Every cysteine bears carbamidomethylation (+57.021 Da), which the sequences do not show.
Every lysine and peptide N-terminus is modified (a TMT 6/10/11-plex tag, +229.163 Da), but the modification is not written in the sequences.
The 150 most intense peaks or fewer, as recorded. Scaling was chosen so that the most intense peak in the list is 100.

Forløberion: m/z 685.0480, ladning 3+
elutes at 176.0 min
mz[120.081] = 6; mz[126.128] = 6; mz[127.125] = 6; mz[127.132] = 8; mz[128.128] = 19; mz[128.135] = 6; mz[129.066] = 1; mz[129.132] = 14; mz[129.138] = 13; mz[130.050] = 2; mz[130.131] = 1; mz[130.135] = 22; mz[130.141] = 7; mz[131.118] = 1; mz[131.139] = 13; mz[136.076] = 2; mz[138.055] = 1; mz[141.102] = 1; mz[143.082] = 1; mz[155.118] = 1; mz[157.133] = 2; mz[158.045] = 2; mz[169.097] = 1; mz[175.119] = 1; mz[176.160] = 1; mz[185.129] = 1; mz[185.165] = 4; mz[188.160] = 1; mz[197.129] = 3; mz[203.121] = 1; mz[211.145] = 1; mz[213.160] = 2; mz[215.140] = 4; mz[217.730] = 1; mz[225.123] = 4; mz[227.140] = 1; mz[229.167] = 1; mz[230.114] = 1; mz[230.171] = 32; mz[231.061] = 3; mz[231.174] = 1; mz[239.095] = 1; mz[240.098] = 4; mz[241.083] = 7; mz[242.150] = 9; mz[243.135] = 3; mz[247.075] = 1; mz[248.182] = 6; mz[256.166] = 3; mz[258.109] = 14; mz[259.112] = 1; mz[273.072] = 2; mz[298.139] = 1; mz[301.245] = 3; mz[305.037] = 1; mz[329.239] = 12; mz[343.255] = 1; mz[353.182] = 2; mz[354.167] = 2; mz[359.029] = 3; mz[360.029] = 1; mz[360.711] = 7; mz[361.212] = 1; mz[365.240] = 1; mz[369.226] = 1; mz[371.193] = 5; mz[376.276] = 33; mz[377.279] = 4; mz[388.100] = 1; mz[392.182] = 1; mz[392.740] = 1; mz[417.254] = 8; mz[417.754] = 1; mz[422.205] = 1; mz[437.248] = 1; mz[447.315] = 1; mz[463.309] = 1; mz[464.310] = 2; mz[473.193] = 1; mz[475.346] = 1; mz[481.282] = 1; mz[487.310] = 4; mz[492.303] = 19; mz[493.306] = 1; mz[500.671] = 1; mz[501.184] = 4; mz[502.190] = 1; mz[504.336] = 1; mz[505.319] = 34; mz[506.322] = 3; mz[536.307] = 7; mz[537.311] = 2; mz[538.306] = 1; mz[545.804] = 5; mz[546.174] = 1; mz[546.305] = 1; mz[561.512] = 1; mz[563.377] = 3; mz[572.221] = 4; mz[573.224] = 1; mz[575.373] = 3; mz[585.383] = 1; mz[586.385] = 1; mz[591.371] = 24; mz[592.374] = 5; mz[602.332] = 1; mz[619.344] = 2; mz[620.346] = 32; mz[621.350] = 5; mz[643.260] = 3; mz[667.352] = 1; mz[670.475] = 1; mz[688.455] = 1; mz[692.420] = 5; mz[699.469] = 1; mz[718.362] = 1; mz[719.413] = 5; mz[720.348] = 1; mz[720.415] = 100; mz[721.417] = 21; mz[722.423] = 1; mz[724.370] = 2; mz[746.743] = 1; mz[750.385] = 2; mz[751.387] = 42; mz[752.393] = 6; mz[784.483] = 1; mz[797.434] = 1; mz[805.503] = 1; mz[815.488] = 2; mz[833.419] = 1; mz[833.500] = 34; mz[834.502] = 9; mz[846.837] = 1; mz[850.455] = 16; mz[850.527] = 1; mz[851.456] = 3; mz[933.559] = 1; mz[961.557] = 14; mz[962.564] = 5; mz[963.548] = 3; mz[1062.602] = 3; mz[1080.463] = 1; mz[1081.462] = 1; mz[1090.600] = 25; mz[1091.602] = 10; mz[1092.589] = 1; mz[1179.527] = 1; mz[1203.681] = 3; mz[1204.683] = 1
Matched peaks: 376.276: y1+ +K | 505.319: y2+ +E | 620.346: y3+ +D | 751.387: y4+ +M | 850.455: y5+ +V | 963.548: y6+ +L | 1092.589: y7+ +E | 329.239: b1+ +V | 492.303: b2+ +Y | 591.371: b3+ +V | 720.415: b4+ +E | 833.500: b5+ +L | 961.557: b6+ +Q | 1090.600: b7+ +E | 1203.681: b8+ +L | 487.310: y2-H2O+ | 602.332: y3-H2O+ | 815.488: b5-H2O+ | 301.245: a1+ | 464.310: a2+ | 563.377: a3+ | 692.420: a4+ | 805.503: a5+ | 933.559: a6+ | 1062.602: a7+ | 185.165: internal-LV-CO | 213.160: internal-LV | 215.140: internal-EL-CO | 225.123: internal-EL-H2O | 230.114: internal-QE-CO | 240.098: internal-QE-H2O | 242.150: internal-LQ | 243.135: internal-EL | 247.075: internal-MD | 258.109: internal-QE | 353.182: internal-ELQ-H2O | 371.193: internal-ELQ | 392.182: internal-YVE | 136.076: immonium Y | 230.171: intact tag | 126.128: reporter | 127.125: reporter | 127.132: reporter | 128.128: reporter | 128.135: reporter | 129.132: reporter | 129.138: reporter | 130.131: reporter | 130.135: reporter | 130.141: reporter | 131.139: reporter | 231.174: intact tag 13C | 259.112: internal-QE 13C | 377.279: y1+ 13C | 493.306: b2+ 13C | 506.322: y2+ 13C | 592.374: b3+ 13C | 621.350: y3+ 13C | 721.417: b4+ 13C | 722.423: b4+ 13C2 | 752.393: y4+ 13C | 834.502: b5+ 13C | 851.456: y5+ 13C | 962.564: b6+ 13C | 1091.602: b7+ 13C | 1204.683: b8+ 13C
Proposed peptide: VYVELQELVMDEK
Certainty: secure
Formula: C87[13C]8H155N17[15N]2O28S | Calculated monoisotopic mass: 2052.1219 Da | Cleavages seen: 12 of 12 | Protein: Band 3 anion transport protein (SLC4A1, P02730) | Location: 57-69 | Taxon: Homo sapiens | Observed mass: 2052.122 Da

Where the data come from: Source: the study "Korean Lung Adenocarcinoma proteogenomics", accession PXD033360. Source species: Homo sapiens. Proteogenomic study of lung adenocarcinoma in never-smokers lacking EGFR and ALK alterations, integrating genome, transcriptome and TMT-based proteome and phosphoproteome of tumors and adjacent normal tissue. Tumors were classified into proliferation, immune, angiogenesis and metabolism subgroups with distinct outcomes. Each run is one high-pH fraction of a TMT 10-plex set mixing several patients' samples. Recorded for this sample: material: lung tissue; clinical group: never-smoker lung adenocarcinoma without EGFR or ALK alteration; extract: tryptic peptides, high-pH reversed-phase fraction, global proteome; fraction: 12. The peptides result from digestion with trypsin. The mass spectrometer used was Q Exactive, with HCD as the fragmentation method.